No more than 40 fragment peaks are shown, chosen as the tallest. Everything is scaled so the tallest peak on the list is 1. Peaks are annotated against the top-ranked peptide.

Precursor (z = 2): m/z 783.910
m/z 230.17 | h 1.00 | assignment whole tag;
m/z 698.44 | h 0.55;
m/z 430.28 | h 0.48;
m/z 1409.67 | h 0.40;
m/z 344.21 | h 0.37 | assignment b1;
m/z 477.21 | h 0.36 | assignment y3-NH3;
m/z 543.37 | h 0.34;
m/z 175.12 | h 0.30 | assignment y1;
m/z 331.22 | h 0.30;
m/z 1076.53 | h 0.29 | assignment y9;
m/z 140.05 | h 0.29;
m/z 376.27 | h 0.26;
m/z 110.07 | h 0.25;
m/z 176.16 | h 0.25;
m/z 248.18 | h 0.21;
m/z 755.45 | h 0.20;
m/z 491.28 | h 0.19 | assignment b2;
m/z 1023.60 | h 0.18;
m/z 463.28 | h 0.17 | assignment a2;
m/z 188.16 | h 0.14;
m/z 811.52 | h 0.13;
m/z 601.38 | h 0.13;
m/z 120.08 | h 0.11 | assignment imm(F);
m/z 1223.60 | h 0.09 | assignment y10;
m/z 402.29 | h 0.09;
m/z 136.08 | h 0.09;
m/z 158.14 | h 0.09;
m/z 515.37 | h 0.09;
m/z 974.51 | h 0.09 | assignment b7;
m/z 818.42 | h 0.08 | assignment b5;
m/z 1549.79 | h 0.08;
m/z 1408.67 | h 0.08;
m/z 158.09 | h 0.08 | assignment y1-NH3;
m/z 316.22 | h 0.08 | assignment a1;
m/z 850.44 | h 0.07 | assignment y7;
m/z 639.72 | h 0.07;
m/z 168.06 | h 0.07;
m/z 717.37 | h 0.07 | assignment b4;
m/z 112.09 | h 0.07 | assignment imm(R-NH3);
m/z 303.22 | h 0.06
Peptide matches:
1. (+229.16)-NFPETVGVW(+31.99)TR, probability 85%
Monoisotopic mass: 1565.8041 Da
Matched intensity: 41%
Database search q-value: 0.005
Taxon: Nematostella vectensis

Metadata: The sample is from Nematostella vectensis. Experimental condition: material: decellularized mesoglea (extracellular matrix). Digest: trypsin. Which instrument? Q Exactive.